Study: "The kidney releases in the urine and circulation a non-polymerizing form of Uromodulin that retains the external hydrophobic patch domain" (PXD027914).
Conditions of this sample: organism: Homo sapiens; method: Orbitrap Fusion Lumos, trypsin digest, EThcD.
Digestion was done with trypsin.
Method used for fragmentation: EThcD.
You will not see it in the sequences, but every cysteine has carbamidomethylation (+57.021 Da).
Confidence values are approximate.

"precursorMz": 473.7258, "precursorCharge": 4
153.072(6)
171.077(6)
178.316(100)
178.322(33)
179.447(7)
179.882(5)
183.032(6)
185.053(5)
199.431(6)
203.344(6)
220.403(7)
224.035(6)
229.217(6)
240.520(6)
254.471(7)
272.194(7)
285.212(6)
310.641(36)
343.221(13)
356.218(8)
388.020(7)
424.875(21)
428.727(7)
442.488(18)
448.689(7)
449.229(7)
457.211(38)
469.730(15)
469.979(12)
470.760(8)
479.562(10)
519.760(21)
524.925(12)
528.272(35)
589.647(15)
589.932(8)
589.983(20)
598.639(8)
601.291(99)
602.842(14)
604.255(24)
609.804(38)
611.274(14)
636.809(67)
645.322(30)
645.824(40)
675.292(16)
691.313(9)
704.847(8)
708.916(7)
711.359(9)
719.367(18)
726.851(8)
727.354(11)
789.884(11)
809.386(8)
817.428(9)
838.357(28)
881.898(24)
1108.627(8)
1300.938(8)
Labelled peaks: 310.641: y4 2+, 424.875: b11 3+, 457.211: y3, 470.760: c8 2+, 519.760: b9 2+, 528.272: c9 2+, 601.291: b10 2+, 604.255: z4, 609.804: c10 2+, 636.809: b11 2+, 645.322: c11 2+, 645.824: c11 2+ iso1, 675.292: z5, 691.313: y5, 726.851: c12 2+, 727.354: c12 2+ iso1, 838.357: z6, 881.898: c14 2+
Top hit: LHPQHPNVDYAYYM[Oxidation]K (prob. 90%)
Chemical formula: C87H122N22O24S | Monoisotopic mass: 1890.8723 Da | Mass error: +0.9 ppm | Explained intensity: 52% | Cleavages seen: 6 of 14 | Neutral mass: 1890.874 Da